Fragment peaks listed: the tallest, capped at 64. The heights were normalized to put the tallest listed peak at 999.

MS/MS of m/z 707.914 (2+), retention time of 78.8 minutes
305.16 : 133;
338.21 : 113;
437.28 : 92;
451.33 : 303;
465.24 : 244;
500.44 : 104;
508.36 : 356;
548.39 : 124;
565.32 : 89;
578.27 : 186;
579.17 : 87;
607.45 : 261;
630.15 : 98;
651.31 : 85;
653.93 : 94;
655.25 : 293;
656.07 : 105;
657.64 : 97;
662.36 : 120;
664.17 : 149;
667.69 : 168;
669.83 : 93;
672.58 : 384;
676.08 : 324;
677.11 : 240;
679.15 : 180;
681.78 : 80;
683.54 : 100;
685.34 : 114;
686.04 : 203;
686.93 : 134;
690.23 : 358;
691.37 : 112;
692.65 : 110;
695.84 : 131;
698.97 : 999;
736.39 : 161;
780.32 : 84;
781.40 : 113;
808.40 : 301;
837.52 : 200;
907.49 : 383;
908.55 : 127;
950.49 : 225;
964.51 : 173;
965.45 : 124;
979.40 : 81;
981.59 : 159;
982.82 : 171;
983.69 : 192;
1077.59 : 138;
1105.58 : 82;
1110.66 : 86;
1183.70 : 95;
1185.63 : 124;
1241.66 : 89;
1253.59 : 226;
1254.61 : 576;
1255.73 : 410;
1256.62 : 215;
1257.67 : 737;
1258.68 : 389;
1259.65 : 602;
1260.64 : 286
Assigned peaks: a1 (437.28), y1 (451.33), b1 (465.24), y2 (508.36), b2 (578.27), b2 13C (579.17), y3 (607.45), a3 (651.31), precursor-18^2+ (698.97), y4 (736.39), b4 (808.40), y5 (837.52), b5 (907.49), b5 13C (908.55), y6 (950.49), b6 (964.51), b6 13C (965.45)
Putative peptide: [+304.2071]-C[+57.0215]LTEVGK[+304.2071]
Probability correct: 0.99
Could also be: nothing close
Molecular formula: C49[13C]14H109N11[15N]4O18S
Theoretical neutral mass: 1413.8147 Da
Matched intensity: 32%
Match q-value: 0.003
Taxon: Homo sapiens
Measured neutral mass: 1413.813 Da
Order not shown by the fragments: none

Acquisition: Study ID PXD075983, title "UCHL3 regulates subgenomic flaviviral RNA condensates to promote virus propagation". The specimen is from Homo sapiens. The study asks which host proteins associate with Zika virus subgenomic flaviviral RNA (sfRNA) during infection. HEK293 cells expressing a BoxB-tagged sfRNA or a control RNA motif together with the BASU biotin ligase were infected with Zika virus or mock-infected, and biotinylated proteins were captured on streptavidin and quantified by isobaric-labelled LC-MS/MS. Biotin-labelled proteins captured on streptavidin magnetic beads, eluted by boiling, digested, TMT labelled, peptides fractionated; LC-MS/MS on Q Exactive Orbitrap. Protein digestion was performed with trypsin. Note that the data were acquired on Q Exactive HF with CID fragmentation. The fragment scans are low resolution (about ±0.5 m/z).